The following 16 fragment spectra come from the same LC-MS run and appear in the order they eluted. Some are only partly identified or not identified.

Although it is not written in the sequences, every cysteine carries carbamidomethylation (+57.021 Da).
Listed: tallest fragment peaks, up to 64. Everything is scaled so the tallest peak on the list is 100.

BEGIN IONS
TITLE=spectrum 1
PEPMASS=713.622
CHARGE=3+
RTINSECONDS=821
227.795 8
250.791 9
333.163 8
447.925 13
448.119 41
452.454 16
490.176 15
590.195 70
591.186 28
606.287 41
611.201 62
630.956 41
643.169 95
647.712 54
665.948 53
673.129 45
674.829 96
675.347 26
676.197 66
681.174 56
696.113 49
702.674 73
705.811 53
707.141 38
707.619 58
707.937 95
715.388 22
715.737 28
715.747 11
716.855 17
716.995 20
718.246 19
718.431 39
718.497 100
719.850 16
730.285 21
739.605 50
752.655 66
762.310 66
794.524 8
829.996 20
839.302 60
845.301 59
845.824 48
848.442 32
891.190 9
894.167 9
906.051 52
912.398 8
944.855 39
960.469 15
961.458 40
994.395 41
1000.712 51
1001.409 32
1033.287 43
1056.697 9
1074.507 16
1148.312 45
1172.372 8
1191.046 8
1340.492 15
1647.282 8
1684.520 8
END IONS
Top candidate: HIISHSGNNPY[Phospho]GCEECGK - 90%
Backbone bonds with an ion: 5 of 17; Protein match: Zinc finger protein 124 (ZNF124, Q15973); Position in protein: 74-91; Order not fixed by the main ion series: I3-S6, G7-N9, P10-Y11, G12-K18
Fragment assignments:
* 590.195 = y9(2+)
* 675.347 = b6
* 707.619 = precursor-H2O(3+)
* 707.937 = precursor-NH3(3+)
* 839.302 = y7
* 944.855 = y16(2+)
* 960.469 = b9
* 1001.409 = y17(2+)

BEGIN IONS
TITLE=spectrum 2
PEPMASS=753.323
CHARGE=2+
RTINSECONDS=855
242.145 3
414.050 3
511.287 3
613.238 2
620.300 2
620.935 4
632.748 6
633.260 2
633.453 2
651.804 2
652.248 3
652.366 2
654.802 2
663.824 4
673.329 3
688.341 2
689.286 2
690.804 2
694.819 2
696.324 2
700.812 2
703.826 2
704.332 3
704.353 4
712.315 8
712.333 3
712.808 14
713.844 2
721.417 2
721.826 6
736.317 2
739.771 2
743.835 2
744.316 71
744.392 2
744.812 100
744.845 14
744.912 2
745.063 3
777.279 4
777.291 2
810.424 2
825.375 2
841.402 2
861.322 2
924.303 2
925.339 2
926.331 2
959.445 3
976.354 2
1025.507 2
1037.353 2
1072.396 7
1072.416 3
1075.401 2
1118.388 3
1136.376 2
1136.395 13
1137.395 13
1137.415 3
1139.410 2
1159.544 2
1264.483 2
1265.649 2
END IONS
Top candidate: QIKPDM[Oxidation]ETY[Phospho]ER - 99%
Backbone bonds with an ion: 6 of 10; Protein match: Pre-mRNA-splicing factor SYF2 (SYF2, O95926); Position in protein: 141-151; Order not fixed by the main ion series: P4-D5, E7-T8, Y9-R11
Fragment assignments:
* 242.145 = b2
* 632.748 = y9(2+)
* 689.286 = y10(2+)
* 704.332 = precursor-H3PO4(2+)
* 712.333 = b6-NH3
* 744.316 = precursor-H2O(2+)
* 744.812 = precursor-NH3(2+)
* 777.279 = y5
* 924.303 = y6
* 959.445 = b8
* 1072.396 = y8-CH4SO
* 1118.388 = y8-H2O
* 1136.395 = y8
* 1137.395 = y8+i
* 1264.483 = y9

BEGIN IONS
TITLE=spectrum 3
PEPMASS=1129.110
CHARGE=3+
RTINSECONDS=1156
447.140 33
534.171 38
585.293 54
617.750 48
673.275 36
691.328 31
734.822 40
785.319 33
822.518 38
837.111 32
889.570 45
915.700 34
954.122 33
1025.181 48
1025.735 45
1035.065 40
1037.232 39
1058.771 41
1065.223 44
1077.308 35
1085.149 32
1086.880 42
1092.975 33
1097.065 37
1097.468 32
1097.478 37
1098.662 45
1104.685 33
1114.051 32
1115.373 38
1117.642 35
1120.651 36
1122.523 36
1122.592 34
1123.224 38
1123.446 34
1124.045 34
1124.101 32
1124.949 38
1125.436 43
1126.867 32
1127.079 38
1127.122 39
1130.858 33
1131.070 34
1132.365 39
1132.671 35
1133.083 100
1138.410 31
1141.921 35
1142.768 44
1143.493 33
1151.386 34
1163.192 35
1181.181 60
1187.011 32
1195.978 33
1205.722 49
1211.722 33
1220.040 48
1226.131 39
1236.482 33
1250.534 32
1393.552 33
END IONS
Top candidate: SDDESPSTSSGSS[Phospho]DADQRDPAAPEPEEQEER - 15%; SDDESPSTSS[Phospho]GSSDADQRDPAAPEPEEQEER - 10%; SDDESPSTSSGS[Phospho]SDADQRDPAAPEPEEQEER - 10%; SDDESPSTS[Phospho]SGSSDADQRDPAAPEPEEQEER - 10%; other - 55%
Fragment assignments for the first candidate:
* 447.140 = b4
* 534.171 = b5
* 673.275 = y5-NH3
* 691.328 = y12(2+)
* 1086.880 = b21(2+)
* 1123.446 = precursor-NH3(3+)
* 1124.949 = y19(2+)

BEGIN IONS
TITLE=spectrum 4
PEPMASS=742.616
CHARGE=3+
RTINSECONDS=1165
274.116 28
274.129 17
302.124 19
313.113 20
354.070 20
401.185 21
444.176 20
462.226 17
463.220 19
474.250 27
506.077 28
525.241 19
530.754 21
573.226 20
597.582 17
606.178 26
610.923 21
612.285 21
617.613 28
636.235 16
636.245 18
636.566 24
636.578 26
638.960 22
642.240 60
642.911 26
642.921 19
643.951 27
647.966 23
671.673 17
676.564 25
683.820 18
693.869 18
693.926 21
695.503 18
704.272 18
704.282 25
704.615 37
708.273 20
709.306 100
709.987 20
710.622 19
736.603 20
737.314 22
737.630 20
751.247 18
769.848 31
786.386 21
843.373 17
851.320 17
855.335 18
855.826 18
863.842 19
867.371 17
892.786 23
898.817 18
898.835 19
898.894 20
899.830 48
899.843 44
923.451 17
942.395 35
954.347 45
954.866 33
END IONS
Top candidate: DWQSY[Phospho]Y[Phospho]YHHPQDRDR - 40%; DWQS[Phospho]Y[Phospho]YYHHPQDRDR - 25%; DWQS[Phospho]YY[Phospho]YHHPQDRDR - 20%; other - 15%
Protein match: Heterogeneous nuclear ribonucleoprotein U-like protein 2 (HNRNPUL2, Q1KMD3); Position in protein: 721-735
Fragment assignments for the first candidate:
* 274.116 = a2
* 462.226 = y7(2+)
* 530.754 = y8(2+)
* 612.285 = y9(2+)
* 642.240 = y13(3+)
* 704.272 = y14(3+)
* 736.603 = precursor-H2O(3+)
* 786.386 = y6
* 898.835 = y12(2+)
* 923.451 = y7
* 954.347 = y13-NH3(2+)

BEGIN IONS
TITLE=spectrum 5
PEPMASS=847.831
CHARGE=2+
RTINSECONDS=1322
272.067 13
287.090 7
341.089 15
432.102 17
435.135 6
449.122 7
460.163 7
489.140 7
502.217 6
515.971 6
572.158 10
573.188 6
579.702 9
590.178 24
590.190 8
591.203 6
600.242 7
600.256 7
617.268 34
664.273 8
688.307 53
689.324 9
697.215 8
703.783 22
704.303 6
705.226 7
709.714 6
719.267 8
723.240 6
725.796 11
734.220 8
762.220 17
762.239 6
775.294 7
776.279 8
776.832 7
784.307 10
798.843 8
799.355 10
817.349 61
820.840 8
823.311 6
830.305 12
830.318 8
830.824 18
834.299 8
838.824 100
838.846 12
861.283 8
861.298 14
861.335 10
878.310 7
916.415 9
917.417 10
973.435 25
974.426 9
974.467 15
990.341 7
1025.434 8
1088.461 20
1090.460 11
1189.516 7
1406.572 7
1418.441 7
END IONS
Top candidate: QCCGTDGVEANY[Phospho]IK - 99%
Backbone bonds with an ion: 9 of 13; Protein match: Splicing factor 3B subunit 1 (SF3B1, O75533); Position in protein: 794-807; Order not fixed by the main ion series: Q1-C2, N11-K14
Fragment assignments:
* 272.067 = b2-NH3
* 432.102 = b3-NH3
* 449.122 = b3
* 600.242 = y4-NH3
* 617.268 = y4
* 688.307 = y5
* 703.783 = y12(2+)
* 762.220 = b7-NH3
* 775.294 = y13-NH3(2+)
* 798.843 = precursor-H3PO4(2+)
* 817.349 = y6
* 838.824 = precursor-H2O(2+)
* 861.283 = b8-NH3
* 878.310 = b8
* 916.415 = y7
* 973.435 = y8
* 1088.461 = y9
* 1189.516 = y10
* 1406.572 = y12
* 1418.441 = b12-NH3

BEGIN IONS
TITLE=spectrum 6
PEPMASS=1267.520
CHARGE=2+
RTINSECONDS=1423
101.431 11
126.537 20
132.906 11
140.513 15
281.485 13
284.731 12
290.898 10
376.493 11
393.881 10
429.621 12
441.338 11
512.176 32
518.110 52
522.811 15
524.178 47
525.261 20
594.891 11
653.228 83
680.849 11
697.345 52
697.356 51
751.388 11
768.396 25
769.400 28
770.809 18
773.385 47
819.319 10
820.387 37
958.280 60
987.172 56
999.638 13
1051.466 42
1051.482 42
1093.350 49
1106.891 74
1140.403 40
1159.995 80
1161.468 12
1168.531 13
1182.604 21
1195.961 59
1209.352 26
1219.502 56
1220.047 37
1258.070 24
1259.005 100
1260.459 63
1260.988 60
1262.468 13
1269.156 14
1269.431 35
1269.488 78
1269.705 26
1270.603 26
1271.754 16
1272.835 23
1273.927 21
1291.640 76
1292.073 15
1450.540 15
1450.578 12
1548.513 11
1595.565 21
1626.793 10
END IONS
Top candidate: QSYCNY[Phospho]NTGGQLEGNAATSYQK - 75%; QSY[Phospho]CNYNTGGQLEGNAATSYQK - 15%
Protein match: Isoform 3 of Kinesin-like protein KIF1B (KIF1B, O60333-3); Position in protein: 1098-1119
Fragment assignments for the first candidate:
* 518.110 = internal CNY[Phospho]
* 525.261 = y4
* 653.228 = b5
* 697.356 = y6
* 768.396 = y7
* 1051.466 = y10-NH3
* 1093.350 = b8-H2O
* 1159.995 = y20(2+)
* 1259.005 = precursor-NH3(2+)
* 1291.640 = y12-H2O
* 1595.565 = b13

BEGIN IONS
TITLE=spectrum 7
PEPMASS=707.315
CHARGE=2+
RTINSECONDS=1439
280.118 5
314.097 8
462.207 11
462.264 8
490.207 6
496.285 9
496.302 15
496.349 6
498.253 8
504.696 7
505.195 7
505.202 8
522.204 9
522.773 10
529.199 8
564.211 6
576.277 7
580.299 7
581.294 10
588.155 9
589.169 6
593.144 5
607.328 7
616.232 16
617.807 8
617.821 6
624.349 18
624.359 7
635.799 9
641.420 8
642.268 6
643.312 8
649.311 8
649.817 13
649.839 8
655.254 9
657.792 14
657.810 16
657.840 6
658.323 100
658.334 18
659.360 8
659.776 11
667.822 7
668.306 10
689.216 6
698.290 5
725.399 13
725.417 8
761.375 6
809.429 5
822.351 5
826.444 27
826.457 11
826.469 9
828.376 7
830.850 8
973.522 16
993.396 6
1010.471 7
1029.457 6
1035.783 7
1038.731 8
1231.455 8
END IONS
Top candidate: SS[Phospho]DAFTTQHALR - 55%; S[Phospho]SDAFTTQHALR - 40%
Protein match: Chromosome-associated kinesin KIF4A (KIF4A, O95239); Position in protein: 507-518
Fragment assignments for the first candidate:
* 496.302 = y4
* 522.773 = y9(2+)
* 580.299 = y10(2+)
* 607.328 = y5-NH3
* 624.359 = y5
* 658.323 = precursor-H3PO4(2+)
* 689.216 = b6
* 725.399 = y6
* 809.429 = y7-NH3
* 826.457 = y7
* 973.522 = y8

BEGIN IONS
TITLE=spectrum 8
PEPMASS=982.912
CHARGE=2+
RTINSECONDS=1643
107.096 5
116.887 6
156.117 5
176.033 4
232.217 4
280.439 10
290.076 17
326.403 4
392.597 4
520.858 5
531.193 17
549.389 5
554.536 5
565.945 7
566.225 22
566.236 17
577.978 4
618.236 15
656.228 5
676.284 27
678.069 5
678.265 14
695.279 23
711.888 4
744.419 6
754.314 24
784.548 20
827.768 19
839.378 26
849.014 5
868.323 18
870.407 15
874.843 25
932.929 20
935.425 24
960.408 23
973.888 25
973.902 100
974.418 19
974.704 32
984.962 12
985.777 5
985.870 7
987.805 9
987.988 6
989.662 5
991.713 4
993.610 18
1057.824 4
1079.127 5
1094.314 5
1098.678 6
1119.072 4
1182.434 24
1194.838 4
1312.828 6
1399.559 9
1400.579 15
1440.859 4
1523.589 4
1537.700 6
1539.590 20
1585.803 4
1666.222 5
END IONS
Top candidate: ECYLEGDQTSLY[Phospho]HAAK - 65%; ECYLEGDQTS[Phospho]LYHAAK - 15%; ECYLEGDQT[Phospho]SLYHAAK - 5%; other - 15%
Protein match: Vacuolar protein sorting-associated protein 33A (VPS33A, Q96AX1); Position in protein: 162-177
Fragment assignments for the first candidate:
* 290.076 = b2
* 566.225 = b4
* 695.279 = b5
* 973.902 = precursor-H2O(2+)
* 1539.590 = b12

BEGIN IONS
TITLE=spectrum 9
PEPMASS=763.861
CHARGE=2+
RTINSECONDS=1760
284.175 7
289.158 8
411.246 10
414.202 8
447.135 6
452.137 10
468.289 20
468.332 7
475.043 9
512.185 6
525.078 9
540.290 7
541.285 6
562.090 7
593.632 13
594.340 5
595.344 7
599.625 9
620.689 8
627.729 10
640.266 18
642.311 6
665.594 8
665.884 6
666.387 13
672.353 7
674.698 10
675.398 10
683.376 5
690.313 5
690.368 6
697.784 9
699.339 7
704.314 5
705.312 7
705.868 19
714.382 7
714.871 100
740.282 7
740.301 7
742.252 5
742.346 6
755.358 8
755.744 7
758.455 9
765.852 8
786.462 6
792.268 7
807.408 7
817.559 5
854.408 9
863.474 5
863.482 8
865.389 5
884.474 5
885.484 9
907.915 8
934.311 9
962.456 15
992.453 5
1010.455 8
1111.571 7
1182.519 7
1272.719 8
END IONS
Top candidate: RSTS[Phospho]PIIGS[Phospho]PPVR - 65%; RS[Phospho]TSPIIGS[Phospho]PPVR - 20%; RST[Phospho]SPIIGS[Phospho]PPVR - 5%
Protein match: Protein PAT1 homolog 1 (PATL1, Q86TB9); Position in protein: 176-188
Fragment assignments for the first candidate:
* 414.202 = b4-H3PO4
* 468.289 = y4
* 512.185 = b4
* 594.340 = y6-H3PO4
* 704.314 = b6-H2O
* 714.871 = precursor-H3PO4(2+)
* 755.358 = precursor-NH3(2+)
* 1182.519 = y10

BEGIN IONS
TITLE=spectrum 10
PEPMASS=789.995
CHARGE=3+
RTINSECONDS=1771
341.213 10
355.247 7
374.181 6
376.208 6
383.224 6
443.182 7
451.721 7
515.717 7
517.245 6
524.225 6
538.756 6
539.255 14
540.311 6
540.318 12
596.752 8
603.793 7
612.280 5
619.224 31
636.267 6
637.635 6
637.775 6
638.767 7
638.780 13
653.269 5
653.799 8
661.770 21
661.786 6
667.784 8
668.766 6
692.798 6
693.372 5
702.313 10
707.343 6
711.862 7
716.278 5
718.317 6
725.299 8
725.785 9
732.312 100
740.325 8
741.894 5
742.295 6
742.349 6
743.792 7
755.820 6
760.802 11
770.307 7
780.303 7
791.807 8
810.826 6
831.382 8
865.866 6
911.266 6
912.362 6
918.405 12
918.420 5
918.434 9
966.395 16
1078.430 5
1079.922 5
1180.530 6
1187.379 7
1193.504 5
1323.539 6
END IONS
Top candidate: VLQAQGS[Phospho]SDPEEESVLY[Phospho]SNR - 50%; VLQAQGSS[Phospho]DPEEESVLY[Phospho]SNR - 50%
Protein match: Mitochondrial import receptor subunit TOM34 (TOMM34, Q15785); Position in protein: 38-57
Fragment assignments for the first candidate:
* 341.213 = b3
* 515.717 = y8-NH3(2+)
* 524.225 = y8(2+)
* 540.311 = b5
* 619.224 = y4
* 653.269 = y10(2+)
* 692.798 = y11-H2O(2+)
* 732.312 = y5
* 831.382 = y6
* 865.866 = y15-H3PO4(2+)
* 918.405 = y7
* 966.395 = b9
* 1078.430 = y18(2+)

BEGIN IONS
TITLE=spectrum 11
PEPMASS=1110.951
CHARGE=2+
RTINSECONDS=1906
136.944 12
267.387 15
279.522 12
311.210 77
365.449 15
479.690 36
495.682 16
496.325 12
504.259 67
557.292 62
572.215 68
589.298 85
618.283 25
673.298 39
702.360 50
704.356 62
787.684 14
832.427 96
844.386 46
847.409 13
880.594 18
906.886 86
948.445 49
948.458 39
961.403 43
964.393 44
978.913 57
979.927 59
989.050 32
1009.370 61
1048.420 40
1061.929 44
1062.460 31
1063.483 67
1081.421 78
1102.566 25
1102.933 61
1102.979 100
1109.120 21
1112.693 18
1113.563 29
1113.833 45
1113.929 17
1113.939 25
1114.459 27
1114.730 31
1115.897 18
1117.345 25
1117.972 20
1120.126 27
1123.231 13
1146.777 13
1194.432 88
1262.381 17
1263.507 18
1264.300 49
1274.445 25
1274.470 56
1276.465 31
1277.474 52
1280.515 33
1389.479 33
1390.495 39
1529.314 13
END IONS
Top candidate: KAEDLFQDAY[Phospho]Y[Phospho]QSPETR - 85%; other - 15%
Backbone bonds with an ion: 5 of 16; Protein match: Probable bifunctional dTTP/UTP pyrophosphatase/methyltransferase protein (ASMTL, O95671); Position in protein: 409-425; Order not fixed by the main ion series: K1-L5, A9-Q12, S13-R17
Fragment assignments:
* 557.292 = b5
* 589.298 = y5
* 704.356 = b6
* 832.427 = b7
* 1274.445 = y9
* 1389.479 = y10

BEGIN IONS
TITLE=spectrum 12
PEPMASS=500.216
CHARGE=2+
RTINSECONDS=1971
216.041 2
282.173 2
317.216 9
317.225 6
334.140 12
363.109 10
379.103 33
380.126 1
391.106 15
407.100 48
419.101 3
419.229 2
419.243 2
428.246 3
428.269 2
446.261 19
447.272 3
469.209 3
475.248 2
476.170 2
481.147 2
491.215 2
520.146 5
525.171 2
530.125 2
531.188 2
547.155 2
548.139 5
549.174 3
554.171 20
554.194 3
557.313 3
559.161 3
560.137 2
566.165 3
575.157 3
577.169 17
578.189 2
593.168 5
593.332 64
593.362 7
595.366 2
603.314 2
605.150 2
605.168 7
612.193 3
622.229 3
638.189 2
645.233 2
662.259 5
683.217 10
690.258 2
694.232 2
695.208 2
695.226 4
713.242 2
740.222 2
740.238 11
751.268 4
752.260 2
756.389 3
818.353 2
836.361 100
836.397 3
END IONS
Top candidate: YY[Phospho]FEGIK - 90%; Y[Phospho]YFEGIK - 5%
Backbone bonds with an ion: 5 of 6; Protein match: Activator of 90 kDa heat shock protein ATPase homolog 1 (AHSA1, O95433); Position in protein: 322-328; Order not fixed by the main ion series: I6-K7
Fragment assignments for the first candidate:
* 216.041 = imm Y(ph)
* 317.216 = y3
* 334.140 = internal FEG
* 363.109 = internal Y[Phospho]F-CO
* 379.103 = a2
* 391.106 = internal Y[Phospho]F
* 407.100 = b2
* 428.246 = y4-H2O
* 446.261 = y4
* 491.215 = precursor-H2O(2+)
* 520.146 = internal Y[Phospho]FE
* 554.171 = b3
* 577.169 = internal Y[Phospho]FEG
* 593.332 = y5
* 683.217 = b4
* 740.238 = b5
* 818.353 = y6-H2O
* 836.361 = y6

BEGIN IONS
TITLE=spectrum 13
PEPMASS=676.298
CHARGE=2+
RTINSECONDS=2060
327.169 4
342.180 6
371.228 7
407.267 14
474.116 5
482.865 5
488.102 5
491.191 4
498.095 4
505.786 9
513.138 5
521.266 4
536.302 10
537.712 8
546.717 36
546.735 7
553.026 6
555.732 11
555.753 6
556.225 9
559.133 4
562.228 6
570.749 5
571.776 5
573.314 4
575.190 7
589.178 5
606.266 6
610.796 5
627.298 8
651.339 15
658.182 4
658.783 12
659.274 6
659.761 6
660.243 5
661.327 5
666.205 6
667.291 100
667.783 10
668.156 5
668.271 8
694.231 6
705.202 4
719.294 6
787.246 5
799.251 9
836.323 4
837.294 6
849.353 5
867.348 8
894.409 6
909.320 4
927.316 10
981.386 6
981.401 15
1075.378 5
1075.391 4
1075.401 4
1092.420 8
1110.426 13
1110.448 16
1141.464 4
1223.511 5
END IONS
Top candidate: QLESY[Phospho]DEFIK - 95%
Backbone bonds with an ion: 6 of 9; Protein match: Centrosome-associated protein 350 (CEP350, Q5VT06); Position in protein: 2093-2102; Order not fixed by the main ion series: S4-Y5, F8-K10
Fragment assignments:
* 407.267 = y3
* 536.302 = y4
* 546.717 = y8-H2O(2+)
* 555.732 = y8(2+)
* 627.298 = precursor-H3PO4(2+)
* 651.339 = y5
* 667.291 = precursor-H2O(2+)
* 667.783 = precursor-NH3(2+)
* 799.251 = b6-NH3
* 927.316 = b7-H2O
* 981.401 = y7
* 1075.378 = b8-NH3
* 1092.420 = y8-H2O
* 1110.448 = y8
* 1223.511 = y9

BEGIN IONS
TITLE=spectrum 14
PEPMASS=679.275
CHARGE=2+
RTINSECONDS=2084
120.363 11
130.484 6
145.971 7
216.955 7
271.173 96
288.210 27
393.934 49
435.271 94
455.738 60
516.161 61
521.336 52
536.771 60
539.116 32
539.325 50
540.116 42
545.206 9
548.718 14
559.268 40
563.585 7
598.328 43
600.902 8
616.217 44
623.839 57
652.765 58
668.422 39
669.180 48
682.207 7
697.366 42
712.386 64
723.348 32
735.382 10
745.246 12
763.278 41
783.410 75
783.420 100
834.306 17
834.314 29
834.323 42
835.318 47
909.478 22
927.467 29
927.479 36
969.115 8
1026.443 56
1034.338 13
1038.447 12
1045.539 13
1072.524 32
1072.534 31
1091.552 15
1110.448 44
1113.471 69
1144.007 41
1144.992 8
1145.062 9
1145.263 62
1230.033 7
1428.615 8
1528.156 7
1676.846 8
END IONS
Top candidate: EDSY[Phospho]ANYFIR - 98%
Backbone bonds with an ion: 6 of 9; Order not fixed by the main ion series: E1-D2, F8-R10
Fragment assignments:
* 271.173 = y2-NH3
* 435.271 = y3
* 548.718 = y8-NH3(2+)
* 598.328 = y4
* 712.386 = y5
* 783.410 = y6
* 1026.443 = y7
* 1113.471 = y8

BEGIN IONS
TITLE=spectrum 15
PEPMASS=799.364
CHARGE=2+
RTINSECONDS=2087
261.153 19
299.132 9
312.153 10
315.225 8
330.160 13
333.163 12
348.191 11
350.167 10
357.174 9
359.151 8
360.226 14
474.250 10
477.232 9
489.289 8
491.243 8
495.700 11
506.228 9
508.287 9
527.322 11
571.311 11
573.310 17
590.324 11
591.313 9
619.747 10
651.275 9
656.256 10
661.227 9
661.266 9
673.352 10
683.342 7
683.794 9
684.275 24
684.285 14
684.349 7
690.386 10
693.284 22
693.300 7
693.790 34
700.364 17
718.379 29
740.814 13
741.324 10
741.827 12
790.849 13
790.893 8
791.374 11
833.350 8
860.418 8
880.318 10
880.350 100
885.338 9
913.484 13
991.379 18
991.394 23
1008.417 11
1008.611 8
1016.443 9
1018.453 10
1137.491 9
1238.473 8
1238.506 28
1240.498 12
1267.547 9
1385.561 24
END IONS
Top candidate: VLFTEQPETY[Phospho]YK - 50%; VLFTEQPETYY[Phospho]K - 40%
Protein match: Integrator complex subunit 1 (INTS1, Q8N201); Position in protein: 615-626
Fragment assignments for the first candidate:
* 360.226 = b3
* 495.700 = y7-H2O(2+)
* 506.228 = internal FTEQ
* 590.324 = b5
* 619.747 = y9(2+)
* 684.285 = y10-H2O(2+)
* 690.386 = a6
* 693.284 = y10(2+)
* 693.790 = y10(2+)+i
* 700.364 = b6-H2O
* 718.379 = b6
* 740.814 = y11-H2O(2+)
* 741.324 = y11-NH3(2+)
* 741.827 = y11-NH3(2+)+i
* 790.849 = precursor-NH3(2+)
* 880.350 = y6
* 991.379 = y7-NH3
* 1008.417 = y7
* 1238.506 = y9
* 1385.561 = y10

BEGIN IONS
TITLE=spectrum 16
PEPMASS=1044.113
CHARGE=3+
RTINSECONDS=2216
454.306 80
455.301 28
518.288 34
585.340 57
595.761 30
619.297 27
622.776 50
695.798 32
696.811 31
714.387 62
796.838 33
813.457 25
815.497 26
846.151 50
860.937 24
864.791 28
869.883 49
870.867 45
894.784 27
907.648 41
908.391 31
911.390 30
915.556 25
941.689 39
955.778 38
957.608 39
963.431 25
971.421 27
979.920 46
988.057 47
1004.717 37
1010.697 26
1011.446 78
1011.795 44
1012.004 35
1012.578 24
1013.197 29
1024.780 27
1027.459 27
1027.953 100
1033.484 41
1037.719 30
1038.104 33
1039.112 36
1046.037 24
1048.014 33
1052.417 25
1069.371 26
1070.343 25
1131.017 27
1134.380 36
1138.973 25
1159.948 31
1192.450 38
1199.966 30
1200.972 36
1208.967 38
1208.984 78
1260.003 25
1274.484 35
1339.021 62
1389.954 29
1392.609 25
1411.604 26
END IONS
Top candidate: TREEEEDSTIEASDQVS[Phospho]DDTVEMPLPK - 70%; TREEEEDSTIEAS[Phospho]DQVSDDTVEMPLPK - 5%; other - 25%
Fragment assignments for the first candidate:
* 454.306 = y4
* 585.340 = y5
* 595.761 = b10(2+)
* 695.798 = b12(2+)
* 696.811 = y12-H2O(2+)
* 714.387 = y6
* 796.838 = b14(2+)
* 813.457 = y7
* 870.867 = y15(2+)
* 1011.446 = precursor-H3PO4(3+)
* 1027.459 = y18(2+)
* 1038.104 = precursor-H2O(3+)
* 1199.966 = b21-H2O(2+)
* 1208.984 = b21(2+)
* 1339.021 = b23(2+)
* 1392.609 = y12-H2O

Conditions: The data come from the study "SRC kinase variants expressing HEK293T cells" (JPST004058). Source species: Homo sapiens. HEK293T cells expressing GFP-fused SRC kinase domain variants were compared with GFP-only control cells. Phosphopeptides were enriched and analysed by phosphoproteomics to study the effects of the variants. Conditions of this sample: strain: HEK293T; material: cell lysate; extract: TiO2 phosphopeptide enrichment. Enzyme used for proteolysis: trypsin.